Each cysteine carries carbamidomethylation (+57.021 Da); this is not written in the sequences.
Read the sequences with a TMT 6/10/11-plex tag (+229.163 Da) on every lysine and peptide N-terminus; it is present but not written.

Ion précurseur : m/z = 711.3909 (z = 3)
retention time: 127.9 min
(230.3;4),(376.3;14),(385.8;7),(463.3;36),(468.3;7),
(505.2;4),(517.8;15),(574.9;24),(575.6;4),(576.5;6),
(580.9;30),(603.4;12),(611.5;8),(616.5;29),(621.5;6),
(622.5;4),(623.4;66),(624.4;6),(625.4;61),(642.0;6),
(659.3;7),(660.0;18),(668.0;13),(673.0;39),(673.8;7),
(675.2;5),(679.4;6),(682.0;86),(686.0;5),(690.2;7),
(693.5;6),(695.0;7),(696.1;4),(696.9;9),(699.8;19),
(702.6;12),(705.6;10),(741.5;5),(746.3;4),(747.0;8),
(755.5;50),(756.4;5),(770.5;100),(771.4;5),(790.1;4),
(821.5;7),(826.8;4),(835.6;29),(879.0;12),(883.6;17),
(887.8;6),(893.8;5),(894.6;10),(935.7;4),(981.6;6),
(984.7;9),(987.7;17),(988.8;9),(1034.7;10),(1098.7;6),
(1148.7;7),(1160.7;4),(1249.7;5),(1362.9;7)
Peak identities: 376.3 -> y1, 385.8 -> y4^2, 463.3 -> y2, 468.3 -> b6^2, 517.8 -> b7^2, 574.9 -> b8^2, 616.5 -> b9-18^2, 623.4 -> y3, 624.4 -> y3 13C, 625.4 -> b9^2, 673.0 -> b10-18^2, 682.0 -> b10^2, 705.6 -> precursor-18^3, 755.5 -> b11^2, 770.5 -> y4, 771.4 -> y4 13C, 835.6 -> b12^2, 879.0 -> b13^2, 883.6 -> y5, 935.7 -> b6, 984.7 -> y6, 1034.7 -> b7, 1098.7 -> y7, 1148.7 -> b8, 1249.7 -> b9, 1362.9 -> b10
Proposed peptide: RFETTAVNTLFCSK
Assignment confidence: confident, 99%
PTMs: only the fixed ones; Formula: C89[13C]8H156N22[15N]2O27S; Monoisotopic mass: 2131.1502 Da; Mass error: +0.3 ppm; Intensity explained: 68%; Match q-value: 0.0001; From protein: 52 kDa repressor of the inhibitor of the protein kinase (THAP12, O43422); Position in protein: 219-232; Measured neutral mass: 2131.151 Da; Residues the ladder does not order: R1-A6

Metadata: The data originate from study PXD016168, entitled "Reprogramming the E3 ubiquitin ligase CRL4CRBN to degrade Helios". Organism: Homo sapiens. Conditions of this sample: run type: fraction series; strain: Jurkat; material: cells; health: T-cell acute lymphoblastic leukemia cell line; time: 4 hours; tmt channels: vehicle (DMSO) x3, ALV1 1 µM, ALV2 1 µM; fraction: 17. Digestion protease: trypsin. Mass spectrometer: Orbitrap Fusion Lumos. Fragmentation method: CID. Low-resolution MS/MS; allow 0.5 m/z on fragment masses.